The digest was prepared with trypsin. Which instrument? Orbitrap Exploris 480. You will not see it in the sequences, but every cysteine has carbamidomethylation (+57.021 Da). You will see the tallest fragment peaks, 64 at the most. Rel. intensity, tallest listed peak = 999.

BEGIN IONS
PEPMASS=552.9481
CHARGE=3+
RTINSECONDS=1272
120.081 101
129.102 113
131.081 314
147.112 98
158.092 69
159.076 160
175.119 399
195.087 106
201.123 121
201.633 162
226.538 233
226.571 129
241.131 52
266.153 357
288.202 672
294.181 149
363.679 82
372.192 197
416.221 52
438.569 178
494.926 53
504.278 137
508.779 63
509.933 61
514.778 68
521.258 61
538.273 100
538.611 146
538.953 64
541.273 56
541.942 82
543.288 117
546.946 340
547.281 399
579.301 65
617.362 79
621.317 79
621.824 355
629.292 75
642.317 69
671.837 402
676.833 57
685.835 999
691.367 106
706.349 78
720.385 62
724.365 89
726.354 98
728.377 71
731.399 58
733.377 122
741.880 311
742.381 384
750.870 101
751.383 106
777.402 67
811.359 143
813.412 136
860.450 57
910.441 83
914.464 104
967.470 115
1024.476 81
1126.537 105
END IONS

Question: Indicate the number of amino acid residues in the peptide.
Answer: Residue count: 14.

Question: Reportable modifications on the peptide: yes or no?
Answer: No, none to report.

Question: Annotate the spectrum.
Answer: y1 at 175.119; y3(2+) at 201.633; y4(2+) at 266.153; y6(2+) at 372.192; y9(2+) at 514.778; y10(2+) at 579.301; y11(3+) at 438.569; y13(3+) at 509.933; b5 at 629.292; b6 at 742.381; b7 at 813.412; b8 at 914.464; b10 at 1126.537; y1-17 at 158.092; y6-17 at 726.354; y6-17(2+) at 363.679; y12-17(2+) at 706.349; b6-18 at 724.365; a2 at 201.123; prec-18(3+) at 546.946; prec-17(3+) at 547.281

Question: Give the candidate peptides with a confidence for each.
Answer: EVDREIATPDEARR
P(correct): 99%